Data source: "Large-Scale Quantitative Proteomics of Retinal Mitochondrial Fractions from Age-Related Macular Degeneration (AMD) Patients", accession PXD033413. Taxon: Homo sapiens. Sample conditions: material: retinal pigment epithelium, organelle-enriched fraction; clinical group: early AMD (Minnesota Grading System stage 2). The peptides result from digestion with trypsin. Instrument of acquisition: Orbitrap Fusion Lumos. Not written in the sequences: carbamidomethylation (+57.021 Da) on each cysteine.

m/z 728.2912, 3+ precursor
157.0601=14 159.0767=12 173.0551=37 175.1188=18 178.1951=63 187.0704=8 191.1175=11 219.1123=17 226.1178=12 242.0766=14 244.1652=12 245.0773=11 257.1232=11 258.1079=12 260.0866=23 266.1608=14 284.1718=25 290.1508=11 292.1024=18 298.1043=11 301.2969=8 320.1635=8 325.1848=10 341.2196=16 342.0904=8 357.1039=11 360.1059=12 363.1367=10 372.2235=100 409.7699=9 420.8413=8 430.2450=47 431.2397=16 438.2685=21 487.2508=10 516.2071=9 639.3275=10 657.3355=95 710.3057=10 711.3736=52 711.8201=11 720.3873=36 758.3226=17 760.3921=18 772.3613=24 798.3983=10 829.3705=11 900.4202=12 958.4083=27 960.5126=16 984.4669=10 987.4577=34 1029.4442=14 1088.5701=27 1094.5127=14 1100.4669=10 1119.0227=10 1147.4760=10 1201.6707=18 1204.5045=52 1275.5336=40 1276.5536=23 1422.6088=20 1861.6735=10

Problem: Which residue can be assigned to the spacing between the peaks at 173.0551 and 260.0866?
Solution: The peaks are 87.0315 apart, matching serine (S) with residue mass 87.0320.

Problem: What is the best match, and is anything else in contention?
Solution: {"DGSDEDAAFAGCSQDPEFHK": "99%"}

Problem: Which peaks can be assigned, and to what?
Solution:
b2+: 173.0551
b3-H2O+: 242.0766
int(DAA): 258.1079
b3+: 260.0866
y2-H2O+: 266.1608
y2+: 284.1718
int(AAF): 290.1508
y5-H2O++: 320.1635
int(DED-H2O): 342.0904
b4-H2O+: 357.1039
int(DED): 360.1059
y3+: 431.2397
y5-H2O+: 639.3275
y5+: 657.3355
y6+: 772.3613
y7+: 900.4202
y8+: 987.4577
y9+: 1147.4760
y10+: 1204.5045
y11+: 1275.5336
y12+: 1422.6088